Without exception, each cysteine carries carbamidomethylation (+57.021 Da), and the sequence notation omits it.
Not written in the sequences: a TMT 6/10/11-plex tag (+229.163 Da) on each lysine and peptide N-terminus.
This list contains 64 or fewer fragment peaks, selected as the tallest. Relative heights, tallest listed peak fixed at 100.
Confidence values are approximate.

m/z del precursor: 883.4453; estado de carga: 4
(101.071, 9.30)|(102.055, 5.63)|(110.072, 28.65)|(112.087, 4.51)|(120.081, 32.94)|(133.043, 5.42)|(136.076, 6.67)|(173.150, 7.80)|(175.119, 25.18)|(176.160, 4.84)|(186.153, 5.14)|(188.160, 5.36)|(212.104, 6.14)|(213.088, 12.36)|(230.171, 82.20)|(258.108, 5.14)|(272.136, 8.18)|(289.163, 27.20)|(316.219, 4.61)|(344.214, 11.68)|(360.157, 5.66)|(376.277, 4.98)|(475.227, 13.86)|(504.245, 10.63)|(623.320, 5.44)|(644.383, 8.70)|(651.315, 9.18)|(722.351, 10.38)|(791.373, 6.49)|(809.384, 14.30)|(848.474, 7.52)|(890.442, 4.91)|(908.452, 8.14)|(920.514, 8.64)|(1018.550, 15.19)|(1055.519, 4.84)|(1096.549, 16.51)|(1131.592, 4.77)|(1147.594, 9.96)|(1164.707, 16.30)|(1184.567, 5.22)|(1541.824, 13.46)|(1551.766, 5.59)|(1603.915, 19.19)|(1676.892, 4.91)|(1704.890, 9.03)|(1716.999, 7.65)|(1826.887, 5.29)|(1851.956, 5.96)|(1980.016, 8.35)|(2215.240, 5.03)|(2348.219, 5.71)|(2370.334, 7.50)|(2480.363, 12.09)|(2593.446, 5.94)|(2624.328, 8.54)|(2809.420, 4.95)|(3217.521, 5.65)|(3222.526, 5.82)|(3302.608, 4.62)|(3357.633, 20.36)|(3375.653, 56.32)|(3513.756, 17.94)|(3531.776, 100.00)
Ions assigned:
ion	m/z
y1 +R	175.12
y2 +N	289.16
y4 +GE	475.23
y7 +GKE	1018.55
y8 +E	1147.59
y11 +FQE	1551.77
y13 +FQ	1826.89
y19	2809.42
b1 +N	344.21
b2 +C	504.25
b3 +F	651.32
b4 +A	722.35
b5 +S	809.38
b6 +V	908.45
b7 +F	1055.52
b8 +E	1184.57
b9 +K	1541.82
b10 +Y	1704.89
b11 +F	1851.96
b12 +Q	1980.02
y2-NH3	272.14
b5-H2O	791.37
b6-H2O	890.44
a1	316.22
a3	623.32
a10	1676.89
Q immonium	101.07
E immonium	102.06
R-NH3 immonium	112.09
F immonium	120.08
C(cam) immonium	133.04
Y immonium	136.08
intact tag	230.17
Top candidate: NCFASVFEKYFQFQEEGKEGENR
Confidence: firm, 99%
Not ruled out: none in contention
Modifications: only the fixed ones; Chemical formula: C150[13C]12H239N36[15N]3O47S; Intensity explained: 48%; Protein match: Actin-related protein 2/3 complex subunit 2 (ARPC2, O15144); Residues: 119-141; Residues the ladder does not order: F13-E15, G17-E19, G20-E21

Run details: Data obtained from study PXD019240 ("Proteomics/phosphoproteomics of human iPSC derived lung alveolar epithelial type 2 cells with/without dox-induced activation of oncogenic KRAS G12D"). Taxonomy: Homo sapiens. Recorded for this sample: strain: iPSC line with NKX2-1 GFP and SFTPC tdTomato reporters; material: iPSC-derived alveolar epithelial type 2 cells; genotype: doxycycline-inducible KRAS G12D in AAVS1; extract: whole proteome; tmt mix: doxycycline vs vehicle. Enzyme used for proteolysis: trypsin. The spectra were recorded on Q Exactive HF-X. Peaks come from MaxQuant's processed lists, in which most multiply charged fragments are given as 1+.